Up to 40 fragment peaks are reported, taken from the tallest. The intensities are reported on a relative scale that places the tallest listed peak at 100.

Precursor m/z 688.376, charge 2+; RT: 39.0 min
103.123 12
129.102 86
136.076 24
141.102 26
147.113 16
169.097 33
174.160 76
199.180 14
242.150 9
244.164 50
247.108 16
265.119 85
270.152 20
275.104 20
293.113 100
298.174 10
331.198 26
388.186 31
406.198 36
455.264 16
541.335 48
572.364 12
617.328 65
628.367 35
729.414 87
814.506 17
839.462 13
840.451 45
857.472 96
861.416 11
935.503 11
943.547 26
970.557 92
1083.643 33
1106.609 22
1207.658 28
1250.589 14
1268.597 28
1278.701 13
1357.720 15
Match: EYLLQTSPLSPK, very strong
PTMs: none; Chemical formula: C63H102N14O20; Monoisotopic mass: 1374.7395 Da; Share of listed intensity explained: 67%; Bond coverage: 9 of 11; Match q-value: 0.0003; Residues the ladder does not order: E1-Y2, P8-L9
Marked peaks: 147.113 y1, 244.164 y2, 331.198 y3, 541.335 y5, 628.367 y6, 729.414 y7, 857.472 y8, 970.557 y9, 1083.643 y10, 293.113 b2, 406.198 b3, 129.102 y1-H2O, 839.462 y8-H2O, 840.451 y8-NH3, 275.104 b2-H2O, 388.186 b3-H2O, 265.119 a2, 242.150 internal LQ, 298.174 internal SPL, 136.076 immonium Y

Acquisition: The digestion used trypsin.